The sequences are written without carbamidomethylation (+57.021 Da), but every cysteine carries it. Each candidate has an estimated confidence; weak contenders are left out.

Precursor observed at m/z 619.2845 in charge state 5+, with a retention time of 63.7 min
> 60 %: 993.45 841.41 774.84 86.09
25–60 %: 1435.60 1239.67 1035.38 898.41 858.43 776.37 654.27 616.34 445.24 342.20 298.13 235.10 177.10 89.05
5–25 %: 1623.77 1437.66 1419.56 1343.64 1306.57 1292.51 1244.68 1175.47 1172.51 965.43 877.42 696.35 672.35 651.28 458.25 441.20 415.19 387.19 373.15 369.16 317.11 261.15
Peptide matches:
* LDLMSALNALCDQVLENQAHDQQSHNK: 0.90
Mods: only the fixed ones; Theoretical neutral mass: 3091.4451 Da; Intensity explained: 42%; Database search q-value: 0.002; Observed mass: 3091.386 Da; Order not shown by the fragments: L1-L3, M4-N8, A9-V14, N17-A19, H20-H25, N26-K27
Peaks accounted for: L/I immonium = 86.09, b8-NH3 = 841.41, y8 = 993.45, y13(2+) = 774.84, y12 = 1435.60, b8 = 858.43, b3 = 342.20, a4 = 445.24, y11(2+) = 654.27, y2 = 261.15, y11 = 1306.57, y10-NH3 or y20(2+) = 1175.47

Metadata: Conditions of this sample: organism: Helicobacter pylori. Proteolysis: trypsin. Fragments were measured at unit resolution, so match them within 0.5 m/z.